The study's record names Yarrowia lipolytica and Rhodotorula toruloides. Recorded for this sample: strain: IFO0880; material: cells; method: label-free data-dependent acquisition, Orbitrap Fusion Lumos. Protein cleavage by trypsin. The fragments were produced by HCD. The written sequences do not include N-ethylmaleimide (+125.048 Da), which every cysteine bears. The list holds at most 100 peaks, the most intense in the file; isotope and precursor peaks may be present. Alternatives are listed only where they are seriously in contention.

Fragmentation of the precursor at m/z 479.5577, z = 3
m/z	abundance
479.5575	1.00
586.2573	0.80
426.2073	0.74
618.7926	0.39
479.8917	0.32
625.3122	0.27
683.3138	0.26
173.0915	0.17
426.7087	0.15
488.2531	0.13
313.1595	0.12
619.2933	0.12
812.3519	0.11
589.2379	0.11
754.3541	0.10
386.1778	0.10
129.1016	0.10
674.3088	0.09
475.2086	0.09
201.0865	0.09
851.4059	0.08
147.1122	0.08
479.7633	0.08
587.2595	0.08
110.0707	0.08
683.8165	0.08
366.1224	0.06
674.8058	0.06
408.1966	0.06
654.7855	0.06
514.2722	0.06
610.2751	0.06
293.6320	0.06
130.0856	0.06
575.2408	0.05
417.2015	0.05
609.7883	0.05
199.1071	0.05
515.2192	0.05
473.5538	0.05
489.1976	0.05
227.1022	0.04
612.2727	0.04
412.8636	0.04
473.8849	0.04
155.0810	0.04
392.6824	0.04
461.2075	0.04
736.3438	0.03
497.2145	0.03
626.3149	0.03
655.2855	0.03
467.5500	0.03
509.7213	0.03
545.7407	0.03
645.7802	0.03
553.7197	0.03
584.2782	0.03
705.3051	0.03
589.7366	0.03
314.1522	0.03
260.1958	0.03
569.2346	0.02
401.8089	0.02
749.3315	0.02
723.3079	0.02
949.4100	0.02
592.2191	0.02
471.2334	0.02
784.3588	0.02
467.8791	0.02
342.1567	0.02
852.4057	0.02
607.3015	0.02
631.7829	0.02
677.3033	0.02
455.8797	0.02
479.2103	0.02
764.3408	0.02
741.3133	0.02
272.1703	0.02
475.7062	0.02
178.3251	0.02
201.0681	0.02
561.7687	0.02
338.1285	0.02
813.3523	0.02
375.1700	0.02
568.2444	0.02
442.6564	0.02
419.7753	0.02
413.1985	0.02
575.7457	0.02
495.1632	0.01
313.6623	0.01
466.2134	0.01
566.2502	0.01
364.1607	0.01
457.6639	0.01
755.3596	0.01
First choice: AENRDPEHCLK (99%)
Modifications: only the fixed ones; Elemental formula: C59H93N19O21S; Theoretical neutral mass: 1435.6514 Da; Error: -0.1 ppm; Matched intensity: 85%; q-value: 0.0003; Observed mass: 1435.651 Da; Residues the ladder does not order: none
Matched peaks:
* 110.0707 = imm H
* 129.1016 = y1-H2O
* 130.0856 = y1-NH3
* 147.1122 = y1
* 173.0915 = a2
* 199.1071 = internal PE-CO
* 201.0865 = b2
* 227.1022 = internal PE
* 260.1958 = y2
* 293.6320 = b5++
* 313.1595 = y4++
* 313.6623 = y4++ M+1
* 338.1285 = internal HC-CO
* 342.1567 = b6++
* 364.1607 = internal PEH
* 366.1224 = internal HC
* 386.1778 = internal NRD
* 412.8636 = y9+++
* 413.1985 = y9+++ M+1
* 417.2015 = y6-H2O++
* 426.2073 = y6++
* 426.7087 = y6++ M+1
* 455.8797 = y10+++
* 471.2334 = b4
* 473.5538 = precursor-H2O+++
* 473.8849 = precursor-H2O+++ M+1
* 475.2086 = b8++
* 475.7062 = b8++ M+1
* 479.5575 = precursor+++
* 479.8917 = precursor+++ M+1
* 488.2531 = y3
* 495.1632 = internal EHC
* 515.2192 = internal ENRD
* 561.7687 = y8++
* 568.2444 = b5-H2O
* 569.2346 = b5-NH3
* 586.2573 = b5
* 587.2595 = b5 M+1
* 589.2379 = b9++
* 589.7366 = b9++ M+1
* 592.2191 = internal PEHC
* 607.3015 = y4-H2O
* 609.7883 = y9-H2O++
* 610.2751 = y9-NH3++
* 618.7926 = y9++
* 619.2933 = y9++ M+1
* 625.3122 = y4
* 626.3149 = y4 M+1
* 645.7802 = b10++
* 674.3088 = y10-H2O++
* 674.8058 = y10-H2O++ M+1
* 683.3138 = b6
* 705.3051 = internal PEHCL
* 736.3438 = y5-H2O
* 754.3541 = y5
* 755.3596 = y5 M+1
* 784.3588 = a7
* 812.3519 = b7
* 813.3523 = b7 M+1
* 851.4059 = y6
* 852.4057 = y6 M+1
* 949.4100 = b8